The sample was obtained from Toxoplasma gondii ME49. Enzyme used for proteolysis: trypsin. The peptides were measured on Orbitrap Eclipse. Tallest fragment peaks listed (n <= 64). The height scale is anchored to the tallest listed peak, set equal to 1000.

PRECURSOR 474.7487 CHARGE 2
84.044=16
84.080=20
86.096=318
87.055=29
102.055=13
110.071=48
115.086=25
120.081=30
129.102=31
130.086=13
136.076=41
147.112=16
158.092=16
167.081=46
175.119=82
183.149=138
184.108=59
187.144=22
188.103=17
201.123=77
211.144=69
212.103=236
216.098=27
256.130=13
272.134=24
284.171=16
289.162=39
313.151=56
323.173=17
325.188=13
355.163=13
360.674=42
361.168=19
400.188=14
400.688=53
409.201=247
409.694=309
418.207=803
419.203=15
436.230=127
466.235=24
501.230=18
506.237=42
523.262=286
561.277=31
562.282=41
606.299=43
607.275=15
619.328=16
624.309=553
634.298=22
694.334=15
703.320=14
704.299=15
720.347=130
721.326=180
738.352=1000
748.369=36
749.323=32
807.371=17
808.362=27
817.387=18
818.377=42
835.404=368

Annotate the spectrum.
y1 = 175.119 | y2 = 289.162 | y3 = 436.230 | y4 = 523.262 | y5 = 624.309 | y6 = 738.352 | y7 = 835.404 | y7++ = 418.207 | b2 = 211.144 | b3 = 325.188 | y1-NH3 = 158.092 | y2-NH3 = 272.134 | y3-NH3 = 419.203 | y4-NH3 = 506.237 | y5-H2O = 606.299 | y6-H2O = 720.347 | y6-NH3 = 721.326 | y6-H2O++ = 360.674 | y6-NH3++ = 361.168 | y7-NH3 = 818.377 | y7-NH3++ = 409.694 | a2 = 183.149 | precursor-NH3++ = 466.235 | internal-PN-CO = 184.108 | internal-NT-CO = 188.103 | internal-PN = 212.103 | internal-NT = 216.098 | internal-PNT = 313.151 | imm. L/I = 86.096 | imm. N = 87.055 | imm. F = 120.081

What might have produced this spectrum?
* LPNTSFNR (almost certain)